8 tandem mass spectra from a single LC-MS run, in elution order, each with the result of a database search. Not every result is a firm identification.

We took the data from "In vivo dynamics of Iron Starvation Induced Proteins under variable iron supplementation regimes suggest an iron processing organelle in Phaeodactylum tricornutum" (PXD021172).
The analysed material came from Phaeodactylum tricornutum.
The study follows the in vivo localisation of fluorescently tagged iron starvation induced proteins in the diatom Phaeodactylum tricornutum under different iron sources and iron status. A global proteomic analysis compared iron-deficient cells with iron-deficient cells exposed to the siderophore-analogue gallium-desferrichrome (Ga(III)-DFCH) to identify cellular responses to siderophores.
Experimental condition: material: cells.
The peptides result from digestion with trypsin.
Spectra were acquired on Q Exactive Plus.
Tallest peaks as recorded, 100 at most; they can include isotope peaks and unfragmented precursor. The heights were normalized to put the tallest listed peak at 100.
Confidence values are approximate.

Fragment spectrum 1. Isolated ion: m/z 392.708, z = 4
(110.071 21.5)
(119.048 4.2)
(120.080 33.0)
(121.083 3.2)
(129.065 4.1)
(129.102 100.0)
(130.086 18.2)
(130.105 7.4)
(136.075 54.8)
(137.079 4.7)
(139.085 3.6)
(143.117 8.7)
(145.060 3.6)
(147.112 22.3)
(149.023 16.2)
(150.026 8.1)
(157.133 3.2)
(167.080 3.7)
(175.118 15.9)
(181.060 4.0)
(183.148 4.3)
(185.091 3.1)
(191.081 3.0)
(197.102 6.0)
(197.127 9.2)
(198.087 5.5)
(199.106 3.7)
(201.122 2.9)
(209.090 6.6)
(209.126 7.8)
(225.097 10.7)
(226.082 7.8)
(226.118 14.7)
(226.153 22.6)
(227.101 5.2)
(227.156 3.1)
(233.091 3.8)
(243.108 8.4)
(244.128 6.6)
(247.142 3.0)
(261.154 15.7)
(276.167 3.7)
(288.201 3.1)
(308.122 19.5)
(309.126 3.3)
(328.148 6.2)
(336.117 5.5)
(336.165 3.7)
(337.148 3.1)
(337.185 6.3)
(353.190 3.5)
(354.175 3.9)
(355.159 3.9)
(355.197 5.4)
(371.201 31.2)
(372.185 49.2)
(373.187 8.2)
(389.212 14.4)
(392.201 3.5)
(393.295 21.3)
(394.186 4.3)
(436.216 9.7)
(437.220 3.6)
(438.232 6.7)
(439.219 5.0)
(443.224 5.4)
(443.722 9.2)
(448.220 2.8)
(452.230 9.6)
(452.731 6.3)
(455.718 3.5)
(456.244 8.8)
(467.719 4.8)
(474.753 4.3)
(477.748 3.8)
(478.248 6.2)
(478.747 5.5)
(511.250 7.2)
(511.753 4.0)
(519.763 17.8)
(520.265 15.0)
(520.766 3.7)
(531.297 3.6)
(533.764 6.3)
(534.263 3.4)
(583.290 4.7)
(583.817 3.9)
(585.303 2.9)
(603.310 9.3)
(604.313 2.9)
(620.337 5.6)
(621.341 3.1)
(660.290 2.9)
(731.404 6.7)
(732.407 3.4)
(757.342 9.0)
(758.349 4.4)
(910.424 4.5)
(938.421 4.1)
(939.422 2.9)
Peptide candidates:
- KPETFKD[+57.0215]YLQNK: 0.70
Precursor neutral mass: 1566.803 Da
Fragment ions:
| m/z | ion |
|---|---|
| 120.080 | immonium F |
| 121.083 | immonium F iso1 |
| 129.102 | y1-H2O |
| 130.086 | y1-NH3 |
| 130.105 | y1-H2O iso1 |
| 136.075 | immonium Y |
| 137.079 | immonium Y iso1 |
| 147.112 | y1 |
| 209.126 | b2-NH3 |
| 226.153 | b2 |
| 227.156 | b2 iso1 |
| 244.128 | y2-NH3 |
| 261.154 | y2 |
| 328.148 | internal PET |
| 337.185 | b3-H2O |
| 355.197 | b3 |
| 371.201 | y3-H2O |
| 372.185 | y3-NH3 |
| 373.187 | y3-NH3 iso1 |
| 389.212 | y3 |
| 438.232 | b4-H2O |
| 439.219 | b4-NH3 |
| 443.224 | b7-H2O 2+ |
| 443.722 | b7-NH3 2+ |
| 448.220 | y10 3+ |
| 452.230 | b7 2+ |
| 452.731 | b7 2+ iso1 |
| 456.244 | b4 |
| 533.764 | b8 2+ |
| 534.263 | b8 2+ iso1 |
| 585.303 | b5-H2O |
| 603.310 | b5 |
| 604.313 | b5 iso1 |
| 731.404 | b6 |
| 732.407 | b6 iso1 |

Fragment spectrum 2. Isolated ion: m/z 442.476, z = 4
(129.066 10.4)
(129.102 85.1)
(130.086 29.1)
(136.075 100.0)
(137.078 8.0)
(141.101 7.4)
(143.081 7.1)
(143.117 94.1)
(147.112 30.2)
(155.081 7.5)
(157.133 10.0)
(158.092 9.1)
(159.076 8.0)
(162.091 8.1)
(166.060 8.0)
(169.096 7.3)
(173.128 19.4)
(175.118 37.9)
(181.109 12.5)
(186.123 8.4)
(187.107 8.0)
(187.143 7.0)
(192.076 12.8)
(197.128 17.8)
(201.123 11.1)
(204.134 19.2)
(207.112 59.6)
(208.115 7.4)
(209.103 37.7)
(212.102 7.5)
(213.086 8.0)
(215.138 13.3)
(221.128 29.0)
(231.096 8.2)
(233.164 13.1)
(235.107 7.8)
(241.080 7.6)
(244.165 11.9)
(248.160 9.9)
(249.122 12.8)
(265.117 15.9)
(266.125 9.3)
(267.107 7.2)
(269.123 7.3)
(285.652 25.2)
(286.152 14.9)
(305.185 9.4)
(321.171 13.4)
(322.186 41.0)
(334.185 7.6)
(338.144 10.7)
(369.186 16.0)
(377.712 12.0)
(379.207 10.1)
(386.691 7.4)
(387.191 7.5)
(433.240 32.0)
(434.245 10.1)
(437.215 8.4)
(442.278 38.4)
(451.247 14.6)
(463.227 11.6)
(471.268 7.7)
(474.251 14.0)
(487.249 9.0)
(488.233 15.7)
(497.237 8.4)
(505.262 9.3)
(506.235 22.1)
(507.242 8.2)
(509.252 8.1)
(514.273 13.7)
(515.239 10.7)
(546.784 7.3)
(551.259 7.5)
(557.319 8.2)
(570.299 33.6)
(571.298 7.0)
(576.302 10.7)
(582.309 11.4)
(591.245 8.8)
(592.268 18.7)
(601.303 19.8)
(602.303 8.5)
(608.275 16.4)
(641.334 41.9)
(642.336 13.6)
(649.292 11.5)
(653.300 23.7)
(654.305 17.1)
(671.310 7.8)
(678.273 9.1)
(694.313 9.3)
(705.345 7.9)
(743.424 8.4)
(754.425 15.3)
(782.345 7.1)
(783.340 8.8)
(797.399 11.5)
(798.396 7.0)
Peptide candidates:
- [+57.0215]-IAHEEGATFIAHGATGK: 0.55
- IAHEE[+57.0215]GATFIAHGATGK: 0.10
- IAH[+57.0215]EEGATFIAHGATGK: 0.05
Precursor neutral mass: 1765.875 Da
Fragment ions for the leading candidate:
| m/z | ion |
|---|---|
| 129.102 | y1-H2O |
| 130.086 | y1-NH3 |
| 143.117 | a1 |
| 147.112 | y1 |
| 186.123 | y2-H2O |
| 187.107 | y2-NH3 |
| 204.134 | y2 |
| 266.125 | internal AHG |
| 285.652 | y6 2+ |
| 286.152 | y6 2+ iso1 |
| 321.171 | y7 2+ |
| 322.186 | internal IAH |
| 338.144 | internal AHE |
| 377.712 | y8 2+ |
| 379.207 | b3 |
| 433.240 | y5 |
| 434.245 | y5 iso1 |
| 451.247 | y9 2+ |
| 509.252 | y15 3+ |
| 570.299 | y6 |
| 571.298 | y6 iso1 |
| 641.334 | y7 |
| 642.336 | y7 iso1 |
| 694.313 | b6 |
| 754.425 | y8 |

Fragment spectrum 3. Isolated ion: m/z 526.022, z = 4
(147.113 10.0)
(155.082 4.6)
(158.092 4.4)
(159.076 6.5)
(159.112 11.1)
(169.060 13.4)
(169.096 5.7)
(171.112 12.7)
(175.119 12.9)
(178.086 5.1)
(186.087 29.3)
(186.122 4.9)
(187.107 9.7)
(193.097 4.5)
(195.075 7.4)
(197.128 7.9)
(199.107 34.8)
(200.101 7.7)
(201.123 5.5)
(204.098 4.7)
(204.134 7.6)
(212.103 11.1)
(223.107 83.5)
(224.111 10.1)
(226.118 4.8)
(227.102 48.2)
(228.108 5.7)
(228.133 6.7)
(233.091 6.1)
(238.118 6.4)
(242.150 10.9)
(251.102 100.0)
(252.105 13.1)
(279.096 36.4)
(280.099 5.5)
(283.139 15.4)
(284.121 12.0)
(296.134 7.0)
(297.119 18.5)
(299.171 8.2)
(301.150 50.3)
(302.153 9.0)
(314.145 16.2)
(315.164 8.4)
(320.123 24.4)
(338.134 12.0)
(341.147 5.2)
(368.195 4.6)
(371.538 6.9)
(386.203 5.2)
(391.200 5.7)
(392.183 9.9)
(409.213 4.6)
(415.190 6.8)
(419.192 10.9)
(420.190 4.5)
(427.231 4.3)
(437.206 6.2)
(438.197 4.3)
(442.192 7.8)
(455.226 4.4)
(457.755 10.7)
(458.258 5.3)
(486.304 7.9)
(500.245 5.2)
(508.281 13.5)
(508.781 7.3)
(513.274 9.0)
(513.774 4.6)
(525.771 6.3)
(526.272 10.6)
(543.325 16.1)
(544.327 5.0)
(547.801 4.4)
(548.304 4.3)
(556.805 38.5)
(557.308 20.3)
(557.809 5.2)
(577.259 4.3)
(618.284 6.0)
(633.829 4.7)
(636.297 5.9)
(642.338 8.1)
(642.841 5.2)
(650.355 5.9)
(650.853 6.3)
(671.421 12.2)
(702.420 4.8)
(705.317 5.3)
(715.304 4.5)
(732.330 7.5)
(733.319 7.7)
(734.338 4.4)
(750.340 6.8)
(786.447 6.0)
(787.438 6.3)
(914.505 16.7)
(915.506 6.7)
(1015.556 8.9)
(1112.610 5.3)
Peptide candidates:
- DYLQGQIGNPTGADKPNK[+57.0215]K: 0.40
- DYLQGQIGNPTGADKPNKK[+57.0215]: 0.30
Precursor neutral mass: 2100.059 Da
Fragment ions for the leading candidate:
| m/z | ion |
|---|---|
| 147.113 | y1 |
| 251.102 | a2 |
| 252.105 | a2 iso1 |
| 279.096 | b2 |
| 280.099 | b2 iso1 |
| 299.171 | internal LQG |
| 314.145 | internal QGQ |
| 315.164 | internal ADK |
| 371.538 | y10 3+ |
| 392.183 | b3 |
| 427.231 | internal LQGQ |
| 442.192 | internal PTGAD |
| 455.226 | internal DKPN |
| 457.755 | y8 2+ |
| 458.258 | y8 2+ iso1 |
| 508.281 | y9 2+ |
| 508.781 | y9 2+ iso1 |
| 543.325 | y4 |
| 544.327 | y4 iso1 |
| 547.801 | y10-H2O 2+ |
| 548.304 | y10-H2O 2+ iso1 |
| 556.805 | y10 2+ |
| 557.308 | y10 2+ iso1 |
| 557.809 | y10 2+ iso2 |
| 577.259 | b5 |
| 633.829 | y12-NH3 2+ |
| 642.338 | y12 2+ |
| 642.841 | y12 2+ iso1 |
| 671.421 | y5 |
| 705.317 | b6 |
| 786.447 | y6 |
| 914.505 | y8 |
| 915.506 | y8 iso1 |
| 1015.556 | y9 |
| 1112.610 | y10 |

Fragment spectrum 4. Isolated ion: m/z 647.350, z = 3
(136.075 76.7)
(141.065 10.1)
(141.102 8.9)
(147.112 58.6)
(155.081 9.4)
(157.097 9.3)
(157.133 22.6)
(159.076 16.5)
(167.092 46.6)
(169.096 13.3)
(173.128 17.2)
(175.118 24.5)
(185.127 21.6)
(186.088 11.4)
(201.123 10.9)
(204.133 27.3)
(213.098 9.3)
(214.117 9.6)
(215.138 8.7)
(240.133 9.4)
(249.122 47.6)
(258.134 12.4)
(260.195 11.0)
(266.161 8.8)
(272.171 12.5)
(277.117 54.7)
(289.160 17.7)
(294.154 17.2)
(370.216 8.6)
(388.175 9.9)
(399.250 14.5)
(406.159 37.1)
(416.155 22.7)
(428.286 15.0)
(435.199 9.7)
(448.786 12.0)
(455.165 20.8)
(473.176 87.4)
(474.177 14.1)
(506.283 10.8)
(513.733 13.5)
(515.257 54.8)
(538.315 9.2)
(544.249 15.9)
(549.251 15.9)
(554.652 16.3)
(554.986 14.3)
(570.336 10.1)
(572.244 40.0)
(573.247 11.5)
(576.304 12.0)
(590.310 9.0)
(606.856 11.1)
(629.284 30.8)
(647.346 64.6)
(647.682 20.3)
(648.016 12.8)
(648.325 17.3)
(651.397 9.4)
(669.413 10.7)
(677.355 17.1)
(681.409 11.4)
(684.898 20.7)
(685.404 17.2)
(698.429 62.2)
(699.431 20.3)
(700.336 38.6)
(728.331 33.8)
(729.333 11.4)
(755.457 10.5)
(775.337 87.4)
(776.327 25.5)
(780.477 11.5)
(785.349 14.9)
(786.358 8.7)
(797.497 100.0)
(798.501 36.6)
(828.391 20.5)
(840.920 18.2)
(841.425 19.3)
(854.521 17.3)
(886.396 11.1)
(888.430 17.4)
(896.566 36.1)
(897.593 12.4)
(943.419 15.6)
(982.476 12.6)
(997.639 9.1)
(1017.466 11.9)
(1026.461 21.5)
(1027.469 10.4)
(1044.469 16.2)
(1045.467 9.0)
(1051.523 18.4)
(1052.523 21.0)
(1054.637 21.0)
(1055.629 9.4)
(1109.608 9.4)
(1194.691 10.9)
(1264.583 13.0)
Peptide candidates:
- YDH[+57.0215]VGVGTGTVVNRPAIK: 0.45
- YD[+57.0215]HVGVGTGTVVNRPAIK: 0.20
- [+57.0215]-YDHVGVGTGTVVNRPAIK: 0.10
Precursor neutral mass: 1939.028 Da
Fragment ions for the leading candidate:
| m/z | ion |
|---|---|
| 136.075 | immonium Y |
| 147.112 | y1 |
| 214.117 | internal GVG |
| 260.195 | y2 |
| 370.216 | internal VNR |
| 399.250 | y7 2+ |
| 428.286 | y4 |
| 448.786 | y8 2+ |
| 455.165 | b3-H2O |
| 473.176 | b3 |
| 474.177 | b3 iso1 |
| 513.733 | b10-H2O 2+ |
| 544.249 | a4 |
| 554.652 | y16 3+ |
| 554.986 | y16 3+ iso1 |
| 572.244 | b4 |
| 573.247 | b4 iso1 |
| 606.856 | y12 2+ |
| 647.346 | precursor 3+ |
| 647.682 | precursor 3+ iso1 |
| 648.016 | precursor 3+ iso2 |
| 681.409 | y6-NH3 |
| 684.898 | y14 2+ |
| 685.404 | y14 2+ iso1 |
| 698.429 | y6 |
| 699.431 | y6 iso1 |
| 700.336 | a6 |
| 728.331 | b6 |
| 729.333 | b6 iso1 |
| 780.477 | y7-NH3 |
| 785.349 | b7 |
| 786.358 | b7 iso1 |
| 797.497 | y7 |
| 798.501 | y7 iso1 |
| 840.920 | b16 2+ |
| 841.425 | b16 2+ iso1 |
| 886.396 | b8 |
| 896.566 | y8 |
| 943.419 | b9 |
| 1026.461 | b10-H2O |
| 1027.469 | b10-H2O iso1 |
| 1044.469 | b10 |
| 1045.467 | b10 iso1 |
| 1054.637 | y10 |
| 1194.691 | y12-H2O |

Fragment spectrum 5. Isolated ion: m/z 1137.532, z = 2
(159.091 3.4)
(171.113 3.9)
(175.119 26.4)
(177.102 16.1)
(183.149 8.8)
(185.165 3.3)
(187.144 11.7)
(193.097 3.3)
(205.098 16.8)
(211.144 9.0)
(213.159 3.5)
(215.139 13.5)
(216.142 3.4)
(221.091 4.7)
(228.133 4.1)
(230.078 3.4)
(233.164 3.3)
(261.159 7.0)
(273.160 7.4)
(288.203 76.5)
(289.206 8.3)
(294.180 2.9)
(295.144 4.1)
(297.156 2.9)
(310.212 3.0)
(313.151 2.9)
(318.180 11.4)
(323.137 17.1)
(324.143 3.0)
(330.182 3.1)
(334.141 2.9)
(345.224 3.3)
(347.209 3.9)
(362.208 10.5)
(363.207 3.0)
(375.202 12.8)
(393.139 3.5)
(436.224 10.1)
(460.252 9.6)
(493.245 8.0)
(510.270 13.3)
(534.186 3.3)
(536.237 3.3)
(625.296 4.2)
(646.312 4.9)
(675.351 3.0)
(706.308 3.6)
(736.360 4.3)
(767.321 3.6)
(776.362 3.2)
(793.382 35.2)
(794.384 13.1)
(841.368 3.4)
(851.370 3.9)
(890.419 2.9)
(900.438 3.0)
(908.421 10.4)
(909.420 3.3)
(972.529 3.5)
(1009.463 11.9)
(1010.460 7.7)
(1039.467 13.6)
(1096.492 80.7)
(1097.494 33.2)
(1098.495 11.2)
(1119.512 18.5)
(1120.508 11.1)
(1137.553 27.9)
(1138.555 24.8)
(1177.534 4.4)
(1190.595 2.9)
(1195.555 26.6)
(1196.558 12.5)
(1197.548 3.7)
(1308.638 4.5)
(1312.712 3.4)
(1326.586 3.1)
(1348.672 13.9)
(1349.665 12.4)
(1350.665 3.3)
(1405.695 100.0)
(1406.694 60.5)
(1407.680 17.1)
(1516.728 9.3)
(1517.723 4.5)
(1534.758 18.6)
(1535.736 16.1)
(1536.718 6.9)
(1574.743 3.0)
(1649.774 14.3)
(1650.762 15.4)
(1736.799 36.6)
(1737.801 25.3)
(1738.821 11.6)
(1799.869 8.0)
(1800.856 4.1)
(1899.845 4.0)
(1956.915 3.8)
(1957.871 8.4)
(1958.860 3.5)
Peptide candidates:
- GFLGYSDEPLVSTDFE[+57.0215]GDLR: 0.60
- GFLGYSDEPLVSTDFEGD[+57.0215]LR: 0.15
Precursor neutral mass: 2273.049 Da
Fragment ions for the leading candidate:
| m/z | ion |
|---|---|
| 171.113 | internal LG |
| 175.119 | y1 |
| 177.102 | a2 |
| 183.149 | internal PL-CO |
| 185.165 | internal LV-CO |
| 193.097 | internal GY-CO |
| 205.098 | b2 |
| 211.144 | internal PL |
| 213.159 | internal LV |
| 221.091 | internal GY |
| 233.164 | internal FL-CO |
| 261.159 | internal FL |
| 288.203 | y2 |
| 289.206 | y2 iso1 |
| 310.212 | internal PLV |
| 318.180 | b3 |
| 334.141 | internal FE[+57.0215] |
| 347.209 | a4 |
| 375.202 | b4 |
| 460.252 | y4 |
| 625.296 | b6 |
| 646.312 | y5 |
| 776.362 | y6-NH3 |
| 793.382 | y6 |
| 794.384 | y6 iso1 |
| 851.370 | b8-H2O |
| 908.421 | y7 |
| 909.420 | y7 iso1 |
| 1009.463 | y8 |
| 1010.460 | y8 iso1 |
| 1096.492 | y9 |
| 1097.494 | y9 iso1 |
| 1098.495 | y9 iso2 |
| 1177.534 | y10-H2O |
| 1195.555 | y10 |
| 1196.558 | y10 iso1 |
| 1308.638 | y11 |
| 1405.695 | y12 |
| 1406.694 | y12 iso1 |
| 1516.728 | y13-H2O |
| 1517.723 | y13-H2O iso1 |
| 1534.758 | y13 |
| 1649.774 | y14 |
| 1736.799 | y15 |
| 1737.801 | y15 iso1 |
| 1899.845 | y16 |
| 1956.915 | y17 |

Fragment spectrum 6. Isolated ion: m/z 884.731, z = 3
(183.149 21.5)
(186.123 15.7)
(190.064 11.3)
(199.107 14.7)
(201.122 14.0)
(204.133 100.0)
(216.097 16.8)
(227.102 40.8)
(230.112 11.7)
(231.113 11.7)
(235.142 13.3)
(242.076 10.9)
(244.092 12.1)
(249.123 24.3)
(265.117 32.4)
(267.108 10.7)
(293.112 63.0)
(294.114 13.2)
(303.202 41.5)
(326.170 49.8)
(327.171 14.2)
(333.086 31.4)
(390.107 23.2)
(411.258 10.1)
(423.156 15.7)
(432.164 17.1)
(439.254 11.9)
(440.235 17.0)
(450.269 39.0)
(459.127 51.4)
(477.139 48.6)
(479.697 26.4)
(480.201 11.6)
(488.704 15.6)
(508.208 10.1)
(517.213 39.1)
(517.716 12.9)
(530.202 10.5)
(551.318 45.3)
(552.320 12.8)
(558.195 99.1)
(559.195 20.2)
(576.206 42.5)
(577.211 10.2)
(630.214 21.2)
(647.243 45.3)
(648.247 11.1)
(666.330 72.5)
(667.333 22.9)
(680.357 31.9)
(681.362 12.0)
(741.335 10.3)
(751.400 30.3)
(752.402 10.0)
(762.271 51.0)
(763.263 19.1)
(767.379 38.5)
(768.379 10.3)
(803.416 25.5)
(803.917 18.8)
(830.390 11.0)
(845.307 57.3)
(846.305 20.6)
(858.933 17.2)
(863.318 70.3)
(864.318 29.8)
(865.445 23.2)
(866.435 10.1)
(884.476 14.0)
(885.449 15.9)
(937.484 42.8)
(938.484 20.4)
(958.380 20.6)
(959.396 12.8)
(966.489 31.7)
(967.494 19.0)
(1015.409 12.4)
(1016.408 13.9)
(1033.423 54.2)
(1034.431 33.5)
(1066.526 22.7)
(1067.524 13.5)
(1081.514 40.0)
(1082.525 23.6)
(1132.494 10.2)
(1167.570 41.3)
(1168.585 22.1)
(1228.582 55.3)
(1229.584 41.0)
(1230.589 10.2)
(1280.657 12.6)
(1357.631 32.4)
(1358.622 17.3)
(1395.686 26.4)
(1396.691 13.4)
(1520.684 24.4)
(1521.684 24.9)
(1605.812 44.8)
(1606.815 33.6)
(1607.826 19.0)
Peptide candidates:
- [+57.0215]-C[+57.0215]DGSVADTLGVYEFDTNAETFVGK: 0.50
- C[+57.0215]D[+57.0215]GSVADTLGVYEFDTNAETFVGK: 0.25
Precursor neutral mass: 2651.171 Da
Fragment ions for the leading candidate:
| m/z | ion |
|---|---|
| 186.123 | y2-H2O |
| 190.064 | a1 |
| 204.133 | y2 |
| 216.097 | internal TN |
| 231.113 | internal TF-H2O |
| 249.123 | internal TF |
| 265.117 | internal YE-CO |
| 293.112 | internal YE |
| 294.114 | internal YE iso1 |
| 303.202 | y3 |
| 333.086 | b2 |
| 390.107 | b3 |
| 450.269 | y4 |
| 459.127 | b4-H2O |
| 477.139 | b4 |
| 551.318 | y5 |
| 552.320 | y5 iso1 |
| 558.195 | b5-H2O |
| 559.195 | b5-H2O iso1 |
| 576.206 | b5 |
| 577.211 | b5 iso1 |
| 647.243 | b6 |
| 648.247 | b6 iso1 |
| 680.357 | y6 |
| 681.362 | y6 iso1 |
| 751.400 | y7 |
| 752.402 | y7 iso1 |
| 762.271 | b7 |
| 845.307 | b8-H2O |
| 846.305 | b8-H2O iso1 |
| 863.318 | b8 |
| 864.318 | b8 iso1 |
| 865.445 | y8 |
| 966.489 | y9 |
| 967.494 | y9 iso1 |
| 1015.409 | b10-H2O |
| 1016.408 | b10-H2O iso1 |
| 1033.423 | b10 |
| 1034.431 | b10 iso1 |
| 1081.514 | y10 |
| 1082.525 | y10 iso1 |
| 1132.494 | b11 |
| 1228.582 | y11 |
| 1229.584 | y11 iso1 |
| 1230.589 | y11 iso2 |
| 1357.631 | y12 |
| 1520.684 | y13 |
| 1521.684 | y13 iso1 |

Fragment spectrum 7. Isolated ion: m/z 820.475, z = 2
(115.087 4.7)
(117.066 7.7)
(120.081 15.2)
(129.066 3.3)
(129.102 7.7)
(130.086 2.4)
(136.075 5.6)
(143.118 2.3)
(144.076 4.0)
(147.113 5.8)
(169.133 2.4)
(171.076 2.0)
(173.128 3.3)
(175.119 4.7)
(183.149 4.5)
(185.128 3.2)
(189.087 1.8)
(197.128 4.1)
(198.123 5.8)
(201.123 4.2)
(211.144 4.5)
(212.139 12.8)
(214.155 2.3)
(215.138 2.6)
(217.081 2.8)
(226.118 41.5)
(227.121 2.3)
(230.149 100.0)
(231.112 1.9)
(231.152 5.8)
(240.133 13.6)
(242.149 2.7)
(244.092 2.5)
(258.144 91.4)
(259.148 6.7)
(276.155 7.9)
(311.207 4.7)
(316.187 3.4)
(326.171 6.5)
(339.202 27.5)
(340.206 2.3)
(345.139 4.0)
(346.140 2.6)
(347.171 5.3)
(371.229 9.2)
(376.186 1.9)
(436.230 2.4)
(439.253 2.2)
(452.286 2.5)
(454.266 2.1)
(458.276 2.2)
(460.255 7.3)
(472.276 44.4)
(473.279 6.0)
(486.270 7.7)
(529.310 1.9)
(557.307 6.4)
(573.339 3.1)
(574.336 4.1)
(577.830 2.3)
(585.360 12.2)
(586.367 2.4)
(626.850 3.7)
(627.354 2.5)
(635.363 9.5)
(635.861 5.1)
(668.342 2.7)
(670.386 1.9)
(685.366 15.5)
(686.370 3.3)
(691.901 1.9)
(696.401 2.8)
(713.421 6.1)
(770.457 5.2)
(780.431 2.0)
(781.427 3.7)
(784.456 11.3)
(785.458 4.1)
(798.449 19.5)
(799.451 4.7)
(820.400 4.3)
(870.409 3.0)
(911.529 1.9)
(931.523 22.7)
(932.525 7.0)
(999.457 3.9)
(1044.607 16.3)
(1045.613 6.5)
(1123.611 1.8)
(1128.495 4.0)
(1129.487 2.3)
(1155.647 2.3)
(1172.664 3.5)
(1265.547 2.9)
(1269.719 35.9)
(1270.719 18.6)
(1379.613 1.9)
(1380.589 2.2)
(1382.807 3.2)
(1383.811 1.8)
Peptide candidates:
- [+57.0215]-SLLPQIFAQLPVEK: 0.70
Precursor neutral mass: 1638.935 Da
Fragment ions:
| m/z | ion |
|---|---|
| 117.066 | a1 |
| 120.081 | immonium F |
| 129.102 | y1-H2O |
| 130.086 | y1-NH3 |
| 147.113 | y1 |
| 169.133 | internal PV-CO |
| 183.149 | internal LP-CO |
| 197.128 | internal PV |
| 198.123 | internal PQ-CO |
| 211.144 | internal LP |
| 214.155 | internal QI-CO |
| 226.118 | internal PQ |
| 227.121 | internal PQ iso1 |
| 230.149 | a2 |
| 231.152 | a2 iso1 |
| 240.133 | b2-H2O |
| 242.149 | internal QI |
| 258.144 | b2 |
| 259.148 | b2 iso1 |
| 276.155 | y2 |
| 326.171 | internal PVE |
| 339.202 | internal LPQ |
| 340.206 | internal LPQ iso1 |
| 347.171 | internal FAQ |
| 371.229 | b3 |
| 439.253 | internal LPVE |
| 452.286 | internal LLPQ |
| 454.266 | y4-H2O |
| 460.255 | internal QIFA |
| 472.276 | y4 |
| 473.279 | y4 iso1 |
| 486.270 | internal PQIF |
| 557.307 | internal PQIFA |
| 577.830 | y10-H2O 2+ |
| 585.360 | y5 |
| 586.367 | y5 iso1 |
| 626.850 | y11-NH3 2+ |
| 627.354 | y11-NH3 2+ iso1 |
| 635.363 | y11 2+ |
| 635.861 | y11 2+ iso1 |
| 685.366 | internal PQIFAQ |
| 686.370 | internal PQIFAQ iso1 |
| 691.901 | y12 2+ |
| 713.421 | y6 |
| 784.456 | y7 |
| 785.458 | y7 iso1 |
| 931.523 | y8 |
| 932.525 | y8 iso1 |
| 1044.607 | y9 |
| 1045.613 | y9 iso1 |
| 1155.647 | y10-NH3 |
| 1172.664 | y10 |
| 1269.719 | y11 |
| 1270.719 | y11 iso1 |
| 1382.807 | y12 |
| 1383.811 | y12 iso1 |

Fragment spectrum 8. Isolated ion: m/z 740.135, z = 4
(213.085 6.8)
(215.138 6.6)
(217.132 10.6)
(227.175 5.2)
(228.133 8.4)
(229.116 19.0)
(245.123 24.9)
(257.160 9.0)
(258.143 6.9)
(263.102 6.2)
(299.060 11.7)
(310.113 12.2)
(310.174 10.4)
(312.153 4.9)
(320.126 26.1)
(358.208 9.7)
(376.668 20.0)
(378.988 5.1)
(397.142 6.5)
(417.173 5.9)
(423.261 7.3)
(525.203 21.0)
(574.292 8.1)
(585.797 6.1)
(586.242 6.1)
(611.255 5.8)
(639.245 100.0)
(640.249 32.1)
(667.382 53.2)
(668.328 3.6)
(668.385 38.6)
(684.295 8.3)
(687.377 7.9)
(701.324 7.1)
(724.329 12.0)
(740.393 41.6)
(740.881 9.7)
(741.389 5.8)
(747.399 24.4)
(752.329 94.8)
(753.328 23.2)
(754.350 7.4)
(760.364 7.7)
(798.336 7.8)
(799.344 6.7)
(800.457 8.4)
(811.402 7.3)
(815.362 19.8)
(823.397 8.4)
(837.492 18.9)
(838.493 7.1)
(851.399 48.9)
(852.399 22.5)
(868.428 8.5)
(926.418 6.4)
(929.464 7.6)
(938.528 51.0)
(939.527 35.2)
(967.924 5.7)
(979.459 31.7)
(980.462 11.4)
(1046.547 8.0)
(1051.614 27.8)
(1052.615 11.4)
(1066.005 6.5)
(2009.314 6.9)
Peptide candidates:
- [+57.0215]-HDSQNLVQPGFDGLNNLITGLPFLYK: 0.65
- H[+57.0215]DSQNLVQPGFDGLNNLITGLPFLYK: 0.05
Precursor neutral mass: 2956.511 Da
Fragment ions for the leading candidate:
| m/z | ion |
|---|---|
| 215.138 | internal IT |
| 227.175 | internal LI |
| 228.133 | internal NL |
| 263.102 | b4 2+ |
| 310.113 | b2 |
| 310.174 | y2 |
| 320.126 | b5 2+ |
| 358.208 | internal LPF |
| 376.668 | b6 2+ |
| 397.142 | b3 |
| 417.173 | internal PGFD |
| 423.261 | y3 |
| 525.203 | b4 |
| 639.245 | b5 |
| 640.249 | b5 iso1 |
| 667.382 | y5 |
| 668.385 | y5 iso1 |
| 724.329 | a6 |
| 752.329 | b6 |
| 753.328 | b6 iso1 |
| 823.397 | a7 |
| 837.492 | y7 |
| 838.493 | y7 iso1 |
| 851.399 | b7 |
| 852.399 | b7 iso1 |
| 938.528 | y8 |
| 939.527 | y8 iso1 |
| 979.459 | b8 |
| 980.462 | b8 iso1 |
| 1051.614 | y9 |
| 1052.615 | y9 iso1 |